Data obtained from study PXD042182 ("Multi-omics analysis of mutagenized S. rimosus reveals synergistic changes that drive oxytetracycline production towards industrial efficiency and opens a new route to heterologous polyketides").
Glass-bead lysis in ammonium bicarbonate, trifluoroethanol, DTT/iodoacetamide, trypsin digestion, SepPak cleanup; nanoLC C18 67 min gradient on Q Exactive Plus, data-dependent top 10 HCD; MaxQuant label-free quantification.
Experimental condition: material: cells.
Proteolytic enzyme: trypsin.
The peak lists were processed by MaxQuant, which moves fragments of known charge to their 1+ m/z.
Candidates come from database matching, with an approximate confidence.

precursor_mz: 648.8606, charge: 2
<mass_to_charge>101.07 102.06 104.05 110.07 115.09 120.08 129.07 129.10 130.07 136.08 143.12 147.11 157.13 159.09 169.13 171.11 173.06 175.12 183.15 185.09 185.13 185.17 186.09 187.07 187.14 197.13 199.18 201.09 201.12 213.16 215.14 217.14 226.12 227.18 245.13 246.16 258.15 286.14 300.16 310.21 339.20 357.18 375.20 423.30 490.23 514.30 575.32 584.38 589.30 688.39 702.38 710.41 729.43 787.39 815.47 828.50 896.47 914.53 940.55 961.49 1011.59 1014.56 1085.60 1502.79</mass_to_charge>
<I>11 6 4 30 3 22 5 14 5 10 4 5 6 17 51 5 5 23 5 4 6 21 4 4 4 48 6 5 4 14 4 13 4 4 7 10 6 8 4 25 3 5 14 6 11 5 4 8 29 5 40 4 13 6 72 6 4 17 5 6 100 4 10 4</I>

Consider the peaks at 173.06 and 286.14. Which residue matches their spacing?
The gap equals 113.08 and corresponds to leucine or isoleucine (L/I), which has a residue mass of 113.08.

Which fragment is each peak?
y1 +R = 175.12 | y2 +A = 246.16 | y3 +E = 375.20 | y4 +D = 490.23 | y5 +V = 589.30 | y6 +L = 702.38 | y7 +L = 815.47 | y8 +V = 914.53 | y9 +P = 1011.59 | b2 +DG = 173.06 | b3 +I = 286.14 | a3 = 258.15 | int GI-28 = 143.12 | int PV-28 = 169.13 | int GI = 171.11 | int VL-28 = 185.17 | int PV = 197.13 | int LL-28 = 199.18 | int EA = 201.09 | int VL = 213.16 | int LL = 227.18 | int IPV = 310.21 | int IPVL = 423.30 | imm(E) = 102.06

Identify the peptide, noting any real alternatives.
DGIPVLLVDEAR (0.99)

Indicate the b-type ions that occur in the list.
b2 and b3.

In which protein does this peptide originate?
UPF0434 protein SRIMR7_25095 (SRIMR7_25095, A0ABY3Z6Q6), residues 46 to 57.

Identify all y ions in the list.
y1, y2, y3, y4, y5, y6, y7, y8 and y9.

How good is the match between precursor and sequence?
We calculate m/z 648.8615, so the error is -1.4 ppm.